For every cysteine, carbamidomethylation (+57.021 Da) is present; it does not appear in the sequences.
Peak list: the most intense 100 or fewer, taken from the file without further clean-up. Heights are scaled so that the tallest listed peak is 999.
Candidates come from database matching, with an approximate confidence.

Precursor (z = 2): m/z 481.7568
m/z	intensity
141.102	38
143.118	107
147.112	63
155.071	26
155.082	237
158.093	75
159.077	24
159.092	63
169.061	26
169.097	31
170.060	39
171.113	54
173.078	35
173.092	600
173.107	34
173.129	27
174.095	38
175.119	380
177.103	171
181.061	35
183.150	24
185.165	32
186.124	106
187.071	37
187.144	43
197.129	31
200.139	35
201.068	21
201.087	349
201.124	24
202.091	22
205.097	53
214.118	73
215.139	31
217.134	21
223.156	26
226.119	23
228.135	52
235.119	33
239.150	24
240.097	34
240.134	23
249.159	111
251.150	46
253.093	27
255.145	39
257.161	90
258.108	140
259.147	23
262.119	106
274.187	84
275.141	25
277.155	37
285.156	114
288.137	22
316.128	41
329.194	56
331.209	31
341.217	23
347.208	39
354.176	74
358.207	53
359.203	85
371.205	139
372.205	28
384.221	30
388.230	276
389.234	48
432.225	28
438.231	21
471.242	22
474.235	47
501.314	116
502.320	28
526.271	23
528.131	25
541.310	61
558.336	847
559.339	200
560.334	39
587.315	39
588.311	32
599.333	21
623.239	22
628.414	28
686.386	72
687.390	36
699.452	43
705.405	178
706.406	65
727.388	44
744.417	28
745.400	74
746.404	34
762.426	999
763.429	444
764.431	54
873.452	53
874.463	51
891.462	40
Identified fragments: int(GI-CO) at 143.12, y1-NH3 at 158.09, int(EG-CO) at 159.08, int(EG-H2O) at 169.06, int(GI) at 171.11, a2 at 173.09, a2 isotope at 174.10, y1 at 175.12, int(GF-CO) at 177.10, int(NV-CO) at 186.12, int(EG) at 187.07, int(IN-CO) at 200.14, b2 at 201.09, b2 isotope at 202.09, int(GF) at 205.10, int(NV) at 214.12, int(IN) at 228.14, b3-H2O at 240.10, y2-NH3 at 257.16, b3 at 258.11, int(GFG) at 262.12, y2 at 274.19, int(GIN) at 285.16, y3-NH3 at 371.21, y3-NH3 isotope at 372.21, int(GINV) at 384.22, y3 at 388.23, y3 isotope at 389.23, int(FGIN) at 432.23, y4 at 501.31, y4 isotope at 502.32, y5-NH3 at 541.31, y5 at 558.34, y5 isotope at 559.34, y6 at 705.41, y6 isotope at 706.41, y7-NH3 at 745.40, y7-NH3 isotope at 746.40, y7 at 762.43, y7 isotope at 763.43, y7 2nd isotope at 764.43, y8-H2O at 873.45, y8-H2O isotope at 874.46, y8 at 891.46
What it could be:
1) AEGFGINVR - secure
Precursor error: +1.0 ppm
Matched intensity: 74%
Bond coverage: 8 of 8
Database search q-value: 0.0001
Protein: Glycine cleavage system P protein (MMYC01_201293, A0A175WEY8)
Protein's organism: Madurella mycetomatis
Observed mass: 961.499 Da
Residues whose order the peaks leave open: none

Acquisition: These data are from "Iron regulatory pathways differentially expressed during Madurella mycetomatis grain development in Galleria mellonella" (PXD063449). The sample is from Madurella mycetomatis. Conditions of this sample: strain: MM55; material: mycelia; treatment: iron limitation; time: 7 days; medium: iron-deplete yeast nitrogen base with glucose and glutamine, pH 6.5; extract: SDS lysate, FASP tryptic digest. Proteins were proteolysed with trypsin. How were the spectra acquired? On Q Exactive, using HCD.